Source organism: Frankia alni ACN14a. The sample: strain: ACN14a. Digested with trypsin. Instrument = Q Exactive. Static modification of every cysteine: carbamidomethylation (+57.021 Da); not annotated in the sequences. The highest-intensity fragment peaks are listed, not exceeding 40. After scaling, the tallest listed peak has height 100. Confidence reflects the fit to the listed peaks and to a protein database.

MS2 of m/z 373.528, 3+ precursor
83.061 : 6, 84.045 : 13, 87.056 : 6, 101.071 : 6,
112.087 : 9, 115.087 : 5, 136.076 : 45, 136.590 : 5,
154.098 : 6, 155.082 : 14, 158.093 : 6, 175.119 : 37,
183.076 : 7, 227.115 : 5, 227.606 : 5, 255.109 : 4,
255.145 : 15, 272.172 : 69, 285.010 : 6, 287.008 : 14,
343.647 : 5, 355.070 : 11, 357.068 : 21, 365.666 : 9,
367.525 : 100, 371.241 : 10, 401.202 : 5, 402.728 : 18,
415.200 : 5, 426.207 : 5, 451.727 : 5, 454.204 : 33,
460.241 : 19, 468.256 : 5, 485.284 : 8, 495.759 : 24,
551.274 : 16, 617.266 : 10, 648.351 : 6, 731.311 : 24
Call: QADRYNVPR
Assignment confidence: 99%
Formula: C47H75N17O15
Protein: Elongation factor G (fusA, Q0RRS4)
Assigned peaks:
84.045,imm. Q-17
87.056,imm. N
101.071,a1
112.087,imm. R-17
136.076,imm. Y
136.590,y2^2
158.093,y1-17
175.119,y1
183.076,b2-17
227.115,b4-18^2
227.606,b4-17^2
255.145,y2-17
272.172,y2
365.666,b6-18^2
367.525,p-18^3
371.241,y3
402.728,y6^2
415.200,b7-18^2
451.727,y7-17^2
454.204,b4-17
460.241,y7^2
468.256,y4-17
485.284,y4
495.759,y8^2
617.266,b5-17
648.351,y5
731.311,b6-17